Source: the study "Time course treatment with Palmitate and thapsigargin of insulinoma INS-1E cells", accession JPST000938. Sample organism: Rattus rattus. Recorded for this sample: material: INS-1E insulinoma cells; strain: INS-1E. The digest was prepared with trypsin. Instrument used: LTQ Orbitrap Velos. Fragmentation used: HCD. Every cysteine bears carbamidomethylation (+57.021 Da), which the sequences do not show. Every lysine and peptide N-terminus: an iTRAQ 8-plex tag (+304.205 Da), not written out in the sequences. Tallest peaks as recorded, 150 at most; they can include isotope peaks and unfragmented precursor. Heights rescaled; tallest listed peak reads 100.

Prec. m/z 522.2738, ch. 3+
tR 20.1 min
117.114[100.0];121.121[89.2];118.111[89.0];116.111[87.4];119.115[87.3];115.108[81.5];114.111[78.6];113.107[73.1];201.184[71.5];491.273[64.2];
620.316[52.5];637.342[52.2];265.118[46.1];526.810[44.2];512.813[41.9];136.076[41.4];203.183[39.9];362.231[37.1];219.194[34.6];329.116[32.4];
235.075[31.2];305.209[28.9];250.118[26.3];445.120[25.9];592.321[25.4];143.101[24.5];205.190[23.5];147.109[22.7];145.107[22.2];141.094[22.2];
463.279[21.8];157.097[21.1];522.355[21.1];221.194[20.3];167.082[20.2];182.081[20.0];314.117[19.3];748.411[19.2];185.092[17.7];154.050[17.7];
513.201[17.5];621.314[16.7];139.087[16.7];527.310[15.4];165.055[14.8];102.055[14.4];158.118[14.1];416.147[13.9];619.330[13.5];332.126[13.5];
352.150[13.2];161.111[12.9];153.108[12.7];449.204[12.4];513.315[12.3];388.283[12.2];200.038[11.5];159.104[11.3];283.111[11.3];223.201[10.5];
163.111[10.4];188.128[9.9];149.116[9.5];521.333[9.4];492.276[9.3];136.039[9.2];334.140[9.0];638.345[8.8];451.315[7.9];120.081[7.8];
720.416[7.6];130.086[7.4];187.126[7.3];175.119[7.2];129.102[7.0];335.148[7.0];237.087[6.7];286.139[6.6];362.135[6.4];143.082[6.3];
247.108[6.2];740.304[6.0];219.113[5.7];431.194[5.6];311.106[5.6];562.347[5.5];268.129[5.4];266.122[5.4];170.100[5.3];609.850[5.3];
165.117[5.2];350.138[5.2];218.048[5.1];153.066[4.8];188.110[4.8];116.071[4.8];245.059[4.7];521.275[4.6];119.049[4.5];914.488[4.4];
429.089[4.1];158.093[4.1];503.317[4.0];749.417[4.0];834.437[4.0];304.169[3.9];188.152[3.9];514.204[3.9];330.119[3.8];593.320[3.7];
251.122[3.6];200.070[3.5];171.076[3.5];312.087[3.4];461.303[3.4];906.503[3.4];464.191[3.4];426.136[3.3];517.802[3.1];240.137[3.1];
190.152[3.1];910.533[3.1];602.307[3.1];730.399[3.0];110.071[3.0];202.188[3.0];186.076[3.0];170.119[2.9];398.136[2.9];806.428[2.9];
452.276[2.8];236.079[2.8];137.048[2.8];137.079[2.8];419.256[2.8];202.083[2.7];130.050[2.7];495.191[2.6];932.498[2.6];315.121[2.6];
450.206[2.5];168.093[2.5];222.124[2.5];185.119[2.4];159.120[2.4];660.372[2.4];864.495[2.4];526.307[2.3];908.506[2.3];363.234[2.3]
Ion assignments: imm. E = 102.055, reporter ion = 113.107, reporter ion = 114.111, reporter ion = 115.108, reporter ion = 116.111, reporter ion = 117.114, reporter ion = 118.111, reporter ion = 119.115, reporter ion = 121.121, imm. Y = 136.076, imm. Y isotope = 137.079, y1 = 182.081, y2-CH4SO = 265.118, y2-CH4SO isotope = 266.122, whole tag = 305.209, y2-H2O = 311.106, int(PSM[Oxidation]-H2O) = 314.117, int(PSM[Oxidation]-H2O) isotope = 315.121, y2 = 329.116, y2 isotope = 330.119, int(PSM[Oxidation]) = 332.126, y3-CH4SO = 352.150, b1 = 362.231, b1 isotope = 363.234, y3-H2O = 398.136, y3 = 416.147, y4-CH4SO = 449.204, y4-CH4SO isotope = 450.206, a2 = 463.279, b2 = 491.273, b2 isotope = 492.276, y4-H2O = 495.191, y4 = 513.201, y4 isotope = 514.204, b4-H2O++ = 517.802, b4++ = 526.810, b4++ isotope = 527.310, a3 = 592.321, a3 isotope = 593.320, y7++ = 602.307, b6-H2O++ = 609.850, b3 = 620.316, b3 isotope = 621.314
Assignment: GEEKPSM[Oxidation]Y
Probability correct: 0.99
Other contenders: none close
Mods: oxidation on M7
Formula: C54[13C]14H109N15[15N]2O22S
Precursor error: -4.4 ppm
Matched intensity: 54%
Bond coverage: 7 of 7
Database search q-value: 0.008
Order not fixed by the main ion series: none